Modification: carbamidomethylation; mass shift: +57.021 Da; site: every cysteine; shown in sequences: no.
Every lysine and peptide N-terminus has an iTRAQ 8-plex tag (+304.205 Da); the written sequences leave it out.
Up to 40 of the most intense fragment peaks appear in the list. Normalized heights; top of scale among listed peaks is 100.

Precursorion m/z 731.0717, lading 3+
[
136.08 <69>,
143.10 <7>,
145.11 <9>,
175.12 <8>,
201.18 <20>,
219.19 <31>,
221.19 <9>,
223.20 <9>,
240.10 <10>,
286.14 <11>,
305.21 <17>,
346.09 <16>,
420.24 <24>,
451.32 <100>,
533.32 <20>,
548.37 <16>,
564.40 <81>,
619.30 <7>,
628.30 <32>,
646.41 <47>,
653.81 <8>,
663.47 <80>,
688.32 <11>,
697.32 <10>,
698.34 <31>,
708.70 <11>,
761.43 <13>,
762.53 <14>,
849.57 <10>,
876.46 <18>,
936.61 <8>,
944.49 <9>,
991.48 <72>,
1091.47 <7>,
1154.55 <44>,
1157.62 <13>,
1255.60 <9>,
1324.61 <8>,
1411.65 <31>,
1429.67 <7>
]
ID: DLLN[Deamidated]DDYTSSVVLK
Match confidence: very high
Molecular formula: C83[13C]14H159N21[15N]2O33
Precursor error: +2.4 ppm
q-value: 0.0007
Source protein: Uncharacterized protein (PHATRDRAFT_50236, B7GDE6)
Order taken from the database: none
What each peak is: 451.32 y1; 564.40 y2; 663.47 y3; 991.48 b6; 136.08 imm Y; 646.41 b3; 1154.55 b7; 1411.65 b10-H2O; 420.24 b1; 533.32 b2; 876.46 b5; 305.21 intact tag; 346.09 internal N[Deamidated]DD; 762.53 y4; 761.43 b4; 849.57 y5; 1255.60 b8; 936.61 y6; 1324.61 b9-H2O; 1429.67 b10

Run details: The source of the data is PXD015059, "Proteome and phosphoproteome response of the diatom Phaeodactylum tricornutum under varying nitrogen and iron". Taxon: Phaeodactylum tricornutum. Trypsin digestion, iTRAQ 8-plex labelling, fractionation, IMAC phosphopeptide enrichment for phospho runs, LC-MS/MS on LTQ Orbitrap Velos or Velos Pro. Recorded for this sample: material: cells. Enzyme: trypsin. Data were collected on LTQ Orbitrap Velos.